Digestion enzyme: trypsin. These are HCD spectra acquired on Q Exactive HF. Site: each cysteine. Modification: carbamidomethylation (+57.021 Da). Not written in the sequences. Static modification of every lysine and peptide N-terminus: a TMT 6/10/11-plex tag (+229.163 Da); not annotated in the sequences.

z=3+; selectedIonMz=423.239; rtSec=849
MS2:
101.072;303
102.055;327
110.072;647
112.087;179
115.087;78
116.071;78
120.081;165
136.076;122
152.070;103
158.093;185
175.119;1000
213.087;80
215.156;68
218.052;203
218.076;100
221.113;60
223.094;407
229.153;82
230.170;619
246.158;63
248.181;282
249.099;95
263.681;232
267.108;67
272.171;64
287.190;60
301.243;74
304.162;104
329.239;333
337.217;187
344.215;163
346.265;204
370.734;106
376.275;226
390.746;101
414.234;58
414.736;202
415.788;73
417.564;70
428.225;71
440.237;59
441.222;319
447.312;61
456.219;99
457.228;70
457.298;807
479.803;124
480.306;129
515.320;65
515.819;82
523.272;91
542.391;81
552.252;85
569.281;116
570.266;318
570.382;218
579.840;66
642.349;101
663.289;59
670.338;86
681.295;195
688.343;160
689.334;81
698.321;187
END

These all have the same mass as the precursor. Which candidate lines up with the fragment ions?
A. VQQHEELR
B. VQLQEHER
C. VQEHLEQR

Candidate B, VQLQEHER. How many b and y ions match? 3 for A, 9 for B and 3 for C.

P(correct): 99%
Assigned peaks:
y1: 175.119
b2: 457.298
Imm-H: 110.072
intact tag: 230.170
b1: 329.239
Imm-E: 102.055
y3: 441.222
y4: 570.266
Imm-Q: 101.072
b3: 570.382
y5-NH3: 681.295
y5: 698.321
y1-NH3: 158.093
Imm-R-NH3: 112.087
y2: 304.162
int. EH-H2O: 249.099
y4-H2O: 552.252
a3: 542.391
a1: 301.243
precursor-NH3³⁺: 417.564
int. EH: 267.108
y3²⁺: 221.113